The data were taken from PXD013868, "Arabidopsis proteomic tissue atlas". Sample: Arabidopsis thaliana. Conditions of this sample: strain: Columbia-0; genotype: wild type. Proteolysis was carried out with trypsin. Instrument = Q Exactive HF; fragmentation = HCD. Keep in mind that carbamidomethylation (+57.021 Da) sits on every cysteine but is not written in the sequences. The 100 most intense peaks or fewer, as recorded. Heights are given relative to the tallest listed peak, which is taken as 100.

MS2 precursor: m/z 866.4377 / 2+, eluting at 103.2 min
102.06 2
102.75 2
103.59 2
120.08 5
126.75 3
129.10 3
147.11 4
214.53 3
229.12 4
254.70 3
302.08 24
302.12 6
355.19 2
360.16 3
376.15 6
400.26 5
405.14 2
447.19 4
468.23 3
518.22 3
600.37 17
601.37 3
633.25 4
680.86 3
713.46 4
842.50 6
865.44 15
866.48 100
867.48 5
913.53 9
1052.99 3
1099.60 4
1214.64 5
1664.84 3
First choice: DLM[Oxidation]AADWAELPSAVVK
Certainty: very strong, 99%
PTMs: oxidation on M3; Molecular formula: C77H122N18O25S; Calculated mass: 1730.8549 Da; Mass error: +3.4 ppm; Share of listed intensity explained: 30%; Cleavages seen: 10 of 15; Residues the ladder does not order: D1-L2, P11-V15
Peaks accounted for:
  147.11 y1 +K
  600.37 y6
  713.46 y7 +L
  842.50 y8 +E
  913.53 y9 +A
  1099.60 y10 +W
  1214.64 y11 +D
  229.12 b2 +DL
  376.15 b3 +M[Oxidation]
  447.19 b4 +A
  518.22 b5 +A
  633.25 b6 +D
  129.10 y1-H2O
  355.19 internal-PSAV
  405.14 internal-M[Oxidation]AAD
  102.06 Imm-E